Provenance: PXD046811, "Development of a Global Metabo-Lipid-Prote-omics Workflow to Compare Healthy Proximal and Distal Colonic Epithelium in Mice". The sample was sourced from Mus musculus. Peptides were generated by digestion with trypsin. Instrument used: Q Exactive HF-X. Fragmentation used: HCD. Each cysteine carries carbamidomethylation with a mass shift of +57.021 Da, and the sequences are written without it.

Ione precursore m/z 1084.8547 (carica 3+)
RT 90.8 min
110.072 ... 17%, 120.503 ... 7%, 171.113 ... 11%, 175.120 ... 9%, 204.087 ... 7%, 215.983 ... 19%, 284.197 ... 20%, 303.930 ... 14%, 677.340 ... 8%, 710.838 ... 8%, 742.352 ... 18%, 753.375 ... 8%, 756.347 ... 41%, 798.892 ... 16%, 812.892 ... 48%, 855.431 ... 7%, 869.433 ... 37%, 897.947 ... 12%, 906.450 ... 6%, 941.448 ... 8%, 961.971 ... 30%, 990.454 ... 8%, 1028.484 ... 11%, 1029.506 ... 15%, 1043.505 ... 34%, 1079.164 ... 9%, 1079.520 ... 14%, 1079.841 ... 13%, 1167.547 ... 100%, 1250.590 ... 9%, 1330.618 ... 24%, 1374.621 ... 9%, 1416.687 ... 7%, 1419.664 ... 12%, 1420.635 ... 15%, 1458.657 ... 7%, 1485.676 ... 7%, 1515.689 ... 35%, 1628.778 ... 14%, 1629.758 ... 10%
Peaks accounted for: y1 +R 175.12, y6 677.34, y8 +TY 941.45, y10 +PE 1167.55, y11 +Y 1330.62, y12 +Q 1458.66, y13 +G 1515.69, y14 +I 1628.78, y22^2 1250.59, y26^2 1419.66, y27^3 +M 990.45, b2 +VA 171.11, b3 +L 284.20, b8 753.38, b14 1374.62, b15^2 +H 756.35, b16^2 +L 812.89, b17^2 +I 869.43, b18^2 +G 897.95, b19^2 +Q 961.97, b20^2 +Y 1043.51, p-NH3^3 1079.16, imm(H) 110.07
Plausible peptides:
1. VALMGGSHGGFLSCHLIGQYPETYSACIAR (confidence 90%)
Modified residues: only the fixed ones; Monoisotopic mass: 3251.5314 Da; Precursor error: +3.3 ppm; Share of listed intensity explained: 72%; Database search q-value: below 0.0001; Taxon: Mus musculus; Order taken from the database: V1-A2, G5-H8, G9-C14, P21-E22, T23-Y24, S25-A29